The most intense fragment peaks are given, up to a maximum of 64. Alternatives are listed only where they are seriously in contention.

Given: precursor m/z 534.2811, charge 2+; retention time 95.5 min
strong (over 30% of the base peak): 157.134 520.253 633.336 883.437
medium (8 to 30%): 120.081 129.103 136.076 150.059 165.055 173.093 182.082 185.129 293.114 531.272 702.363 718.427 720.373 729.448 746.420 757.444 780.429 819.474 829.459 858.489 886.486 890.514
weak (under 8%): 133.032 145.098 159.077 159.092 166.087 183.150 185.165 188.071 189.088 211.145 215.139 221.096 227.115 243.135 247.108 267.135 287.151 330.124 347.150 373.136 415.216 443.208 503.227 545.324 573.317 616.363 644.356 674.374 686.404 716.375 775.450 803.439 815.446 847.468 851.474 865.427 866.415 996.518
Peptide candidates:
#1 ALCSRLLEY, 0.99
Mods: none
Molecular formula: C47H78N12O14S
Precursor error: -0.4 ppm
Share of listed intensity explained: 47%
Backbone bonds with an ion: 7 of 8
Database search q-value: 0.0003
Precursor neutral mass: 1066.548 Da
Order not shown by the fragments: S4-R5
Explained peaks:
| m/z | ion |
|---|---|
| 883.44 | y7 |
| 157.13 | a2 |
| 136.08 | immonium Y |
| 182.08 | y1 |
| 729.45 | a7 |
| 886.49 | b8 |
| 858.49 | a8 |
| 531.27 | b5 |
| 780.43 | y6 |
| 185.13 | b2 |
| 293.11 | y2-H2O |
| 757.44 | b7 |
| 996.52 | y8 |
| 644.36 | b6 |
| 616.36 | a6 |
| 865.43 | y7-H2O |
| 866.42 | y7-NH3 |
| 347.15 | CSR internal |
| 215.14 | LE-CO internal |
| 243.14 | LE internal |

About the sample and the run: The sample was prepared from Homo sapiens. The sample: material: lung tumor tissue; clinical group: non-small cell lung carcinoma; extract: MHC class I immunoprecipitation (W6/32), eluted peptides. Protease: none. Spectrometer: orbitrap.